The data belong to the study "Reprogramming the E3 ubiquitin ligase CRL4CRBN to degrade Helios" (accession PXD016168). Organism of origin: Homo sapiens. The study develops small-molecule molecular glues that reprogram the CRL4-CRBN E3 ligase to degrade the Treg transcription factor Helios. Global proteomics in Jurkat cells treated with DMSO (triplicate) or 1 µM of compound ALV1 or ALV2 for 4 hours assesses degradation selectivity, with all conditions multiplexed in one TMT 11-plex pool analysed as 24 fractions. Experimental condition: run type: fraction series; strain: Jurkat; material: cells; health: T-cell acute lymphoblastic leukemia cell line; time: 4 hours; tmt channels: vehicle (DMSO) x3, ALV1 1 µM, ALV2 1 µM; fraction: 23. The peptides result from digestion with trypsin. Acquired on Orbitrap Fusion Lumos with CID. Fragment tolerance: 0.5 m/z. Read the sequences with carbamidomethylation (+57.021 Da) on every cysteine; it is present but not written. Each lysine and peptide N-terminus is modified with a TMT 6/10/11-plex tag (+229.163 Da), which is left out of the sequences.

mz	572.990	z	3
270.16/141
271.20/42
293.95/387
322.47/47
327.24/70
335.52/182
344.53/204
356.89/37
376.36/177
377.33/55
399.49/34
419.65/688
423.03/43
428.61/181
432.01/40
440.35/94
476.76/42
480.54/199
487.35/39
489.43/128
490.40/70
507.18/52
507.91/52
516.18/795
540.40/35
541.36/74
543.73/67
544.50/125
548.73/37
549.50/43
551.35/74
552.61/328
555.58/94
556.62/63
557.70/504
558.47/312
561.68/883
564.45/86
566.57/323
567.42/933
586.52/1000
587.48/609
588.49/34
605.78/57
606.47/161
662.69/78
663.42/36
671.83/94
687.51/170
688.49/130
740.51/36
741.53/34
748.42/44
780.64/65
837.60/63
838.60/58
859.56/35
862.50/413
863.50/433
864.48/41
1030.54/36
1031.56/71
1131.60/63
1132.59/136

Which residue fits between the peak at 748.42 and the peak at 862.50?
The difference is 114.08, which corresponds to asparagine (N), residue mass 114.04.

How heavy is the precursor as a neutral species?
Computed: 1715.948 Da. Method: (m/z − 1.00728) × 3.

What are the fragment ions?
m/z 376.36: y1 +K
m/z 489.43: y2 +I
m/z 586.52: y3 +P
m/z 293.95: y3^2
m/z 687.51: y4 +T
m/z 344.53: y4^2
m/z 428.61: y6^2 +PA
m/z 487.35: b3 +GEA
m/z 748.42: b6 +SSS
m/z 862.50: b7 +N
m/z 480.54: b8^2 +P
m/z 1030.54: b9 +A
m/z 516.18: b9^2
m/z 1131.60: b10 +T
m/z 566.57: b10^2
m/z 671.83: b12^2 +PI
m/z 740.51: y5-18
m/z 837.60: y6-18
m/z 567.42: parent-18^3
m/z 377.33: y1+i

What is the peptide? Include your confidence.
* GEASSSNPATPIK	very high, 99%

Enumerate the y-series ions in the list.
y1, y2, y3, y4 and y6.

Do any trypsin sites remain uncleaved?
Zero.